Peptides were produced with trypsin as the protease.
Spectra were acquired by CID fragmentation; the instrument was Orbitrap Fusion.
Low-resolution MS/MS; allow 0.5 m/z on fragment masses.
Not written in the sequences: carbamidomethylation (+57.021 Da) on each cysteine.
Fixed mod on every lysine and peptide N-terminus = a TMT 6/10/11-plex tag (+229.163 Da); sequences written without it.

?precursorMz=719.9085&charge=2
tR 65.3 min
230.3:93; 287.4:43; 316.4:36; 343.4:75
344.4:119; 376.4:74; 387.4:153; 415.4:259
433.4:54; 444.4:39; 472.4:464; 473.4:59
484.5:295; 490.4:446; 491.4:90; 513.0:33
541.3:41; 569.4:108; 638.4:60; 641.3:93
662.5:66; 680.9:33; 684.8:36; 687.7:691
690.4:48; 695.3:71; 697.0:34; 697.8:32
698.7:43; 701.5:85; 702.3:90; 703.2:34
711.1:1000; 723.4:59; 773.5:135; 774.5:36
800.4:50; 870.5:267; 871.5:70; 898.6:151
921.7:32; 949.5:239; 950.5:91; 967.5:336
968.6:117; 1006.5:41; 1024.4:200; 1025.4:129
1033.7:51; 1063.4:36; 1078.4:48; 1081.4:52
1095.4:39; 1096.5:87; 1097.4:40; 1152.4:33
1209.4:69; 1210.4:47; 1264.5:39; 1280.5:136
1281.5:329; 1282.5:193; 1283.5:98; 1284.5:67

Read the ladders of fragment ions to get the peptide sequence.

Taking the precursor at m/z 719.9085 with its charge of 2+, we get a neutral mass of 1437.802 Da.

Start at 19.018 (water plus a proton) and follow the y series from the C-terminus:
y1 376.4: +357.4 = K(+229.16)
y2 433.4: +57.0 = G
y3 490.4: +57.0 = G
y ion 773.5: +283.1 = a gap that could be P + W
y ion 870.5: +97.0 = P
y ion 967.5: +97.0 = P
y ion 1024.4: +56.9 = G
Intact peptide (MH+) less the final y ion: 414.4 = a gap that could be A + N, or G + Q, after taking off the terminal +229.16

b series, read from the N-terminus, beginning at a proton (1.007):
b1 287.4: +286.4 = G with the terminal +229.16
b2 344.4: +57.0 = G
b3 415.4: +71.0 = A
b4 472.4: +57.0 = G
b5 569.4: +97.0 = P
b7 723.4: +154.0 = a gap that could be G + P
b9 949.5: +226.1 = a gap that could be E + P, or L/I + L/I
Difference between MH+ less water and the last b ion: 471.3 = a gap that could be K(+229.16) + N

Between the cleavages of b 723.4 and y 773.5, by the precursor mass: 57.1 = G

That gives GGAGPPG(226.1 Da)GGK; these steps do not settle the rest.

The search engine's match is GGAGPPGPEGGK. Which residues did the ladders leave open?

The gap of 226.1 is PE, calculated 226.095.
Peptide mass: 1437.798 Da (calculated).

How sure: 99%
Annotation: 287.4 = b1 | 316.4 = a2 | 344.4 = b2 | 376.4 = y1 | 387.4 = a3 or y6 2+ | 415.4 = b3 | 433.4 = y2 | 444.4 = a4 | 472.4 = b4 | 484.5 = y8 2+ | 490.4 = y3 | 491.4 = y3 isotope | 513.0 = y9 2+ | 541.3 = a5 | 569.4 = b5 | 638.4 = a6 | 711.1 = prec-H2O 2+ | 723.4 = b7 | 773.5 = y6 | 774.5 = y6 isotope | 870.5 = y7 | 871.5 = y7 isotope | 949.5 = b9 | 950.5 = b9 isotope | 967.5 = y8 | 968.6 = y8 isotope | 1024.4 = y9 | 1025.4 = y9 isotope